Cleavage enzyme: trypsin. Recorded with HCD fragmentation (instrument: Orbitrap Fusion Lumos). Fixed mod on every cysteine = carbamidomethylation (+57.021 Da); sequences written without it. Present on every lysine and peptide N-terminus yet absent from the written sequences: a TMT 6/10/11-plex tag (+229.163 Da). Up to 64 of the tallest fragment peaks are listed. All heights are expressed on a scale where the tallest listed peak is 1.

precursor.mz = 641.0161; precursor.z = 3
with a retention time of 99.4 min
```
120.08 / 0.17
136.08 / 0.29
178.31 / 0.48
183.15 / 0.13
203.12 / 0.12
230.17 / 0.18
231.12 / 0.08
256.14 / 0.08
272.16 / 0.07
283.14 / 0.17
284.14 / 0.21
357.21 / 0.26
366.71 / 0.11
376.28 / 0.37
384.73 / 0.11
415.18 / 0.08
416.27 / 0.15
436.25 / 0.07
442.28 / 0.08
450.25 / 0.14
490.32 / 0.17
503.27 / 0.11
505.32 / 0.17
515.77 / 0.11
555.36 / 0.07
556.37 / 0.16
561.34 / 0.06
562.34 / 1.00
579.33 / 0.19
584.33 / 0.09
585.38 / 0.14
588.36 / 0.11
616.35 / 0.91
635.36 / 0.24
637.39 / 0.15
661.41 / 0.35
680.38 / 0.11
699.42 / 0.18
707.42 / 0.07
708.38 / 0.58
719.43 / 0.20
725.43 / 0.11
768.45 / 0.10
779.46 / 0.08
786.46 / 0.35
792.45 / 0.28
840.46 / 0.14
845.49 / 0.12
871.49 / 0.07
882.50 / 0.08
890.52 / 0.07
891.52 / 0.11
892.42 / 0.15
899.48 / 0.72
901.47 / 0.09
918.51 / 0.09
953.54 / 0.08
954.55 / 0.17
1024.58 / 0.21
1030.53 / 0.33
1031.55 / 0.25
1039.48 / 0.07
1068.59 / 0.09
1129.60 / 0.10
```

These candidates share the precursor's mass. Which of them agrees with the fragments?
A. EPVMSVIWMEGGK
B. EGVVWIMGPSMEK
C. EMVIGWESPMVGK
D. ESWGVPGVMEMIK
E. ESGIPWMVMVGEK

Option E. Matching the b and y ions to the spectrum gives 2 for A, 2 for B, 1 for C, 1 for D and 11 for E.

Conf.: 99%
Interpreted peaks:
230.17	intact tag
376.28	y(1)
415.18	int. PWM
503.27	b(3)
505.32	y(2)
562.34	y(3)
588.36	a(4)
616.35	b(4)
661.41	y(4)
792.45	y(5)
871.49	a(6)
891.52	y(6)
899.48	b(6)
1030.53	b(7)
1129.60	b(8)
Looks chimeric with: ALAAYYFGSEEAMIR/3 at m/z 641.00, with b(4) 556.37, b(5) 719.43, b(6) 882.50, y(8) 892.42, y(9) 1039.48